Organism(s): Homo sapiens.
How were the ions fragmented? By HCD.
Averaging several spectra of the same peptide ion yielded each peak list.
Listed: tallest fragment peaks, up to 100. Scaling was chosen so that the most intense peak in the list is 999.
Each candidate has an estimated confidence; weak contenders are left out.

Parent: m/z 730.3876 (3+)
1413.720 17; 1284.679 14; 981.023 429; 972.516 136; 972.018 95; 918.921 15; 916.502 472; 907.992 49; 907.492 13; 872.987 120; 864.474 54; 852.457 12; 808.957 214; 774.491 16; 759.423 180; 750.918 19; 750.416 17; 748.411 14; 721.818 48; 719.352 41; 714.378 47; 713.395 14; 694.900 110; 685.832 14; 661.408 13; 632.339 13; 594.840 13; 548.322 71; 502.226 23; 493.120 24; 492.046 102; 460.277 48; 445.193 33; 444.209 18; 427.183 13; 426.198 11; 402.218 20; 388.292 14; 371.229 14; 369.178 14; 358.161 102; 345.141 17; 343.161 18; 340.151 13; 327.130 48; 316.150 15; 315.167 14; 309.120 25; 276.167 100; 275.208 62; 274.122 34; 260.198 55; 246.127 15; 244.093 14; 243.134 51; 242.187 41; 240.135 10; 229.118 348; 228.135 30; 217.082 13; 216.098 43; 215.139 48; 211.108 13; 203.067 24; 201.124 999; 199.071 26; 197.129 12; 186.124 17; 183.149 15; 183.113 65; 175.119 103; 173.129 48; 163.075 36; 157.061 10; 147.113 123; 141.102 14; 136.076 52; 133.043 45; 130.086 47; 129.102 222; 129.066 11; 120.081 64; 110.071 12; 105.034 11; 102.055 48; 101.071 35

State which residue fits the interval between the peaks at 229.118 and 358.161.
Peak-to-peak difference 129.043; matches glutamate (E), residue mass 129.043.

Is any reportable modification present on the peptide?
Yes. The peptide carries the following: carbamidomethylation on C15.

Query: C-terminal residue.
K, lysine.

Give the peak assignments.
y1 +K	147.113
y2 +K	275.208
y3 +L	388.292
y4 +C(cam)	548.322
y5 +I	661.408
y6 +L	774.491
y9++ +REE	594.840
y11++ +SL	694.900
y12++ +E	759.423
y13++ +V	808.957
y14++ +Q	872.987
y15++ +S	916.502
y16++ +E	981.023
b2 +DL	229.118
b3 +E	358.161
b4 +S	445.193
y1-H2O	129.102
y1-NH3	130.086
y12-H2O++	750.416
y14-NH3++	864.474
y15-H2O++	907.492
y15-NH3++	907.992
y16-H2O++	972.018
y16-NH3++	972.516
b2-H2O	211.108
b3-H2O	340.151
b4-H2O	427.183
a2	201.124
int. ES-H2O	199.071
int. LE-CO	215.139
int. SQ	216.098
int. ES	217.082
int. QV	228.135
int. LK	242.187
int. LE	243.134
int. IC(cam)-CO	246.127
int. IC(cam)	274.122
int. SQV	315.167
int. VES	316.150
int. ESQ-H2O	327.130
int. ESQ	345.141
int. C(cam)LK	402.218
int. ESQV	444.209
immonium Q	101.071
immonium E	102.055
immonium C(cam)	133.043
y12-H2O++ isotope	750.918

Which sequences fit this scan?
DLESQVESLREELIC(cam)LKK (99%)

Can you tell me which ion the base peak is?
The peak at m/z 201.124 belongs to a2, i.e. the first 2 residues (DL), charge 1+, minus CO.

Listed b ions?
b2, b3 and b4.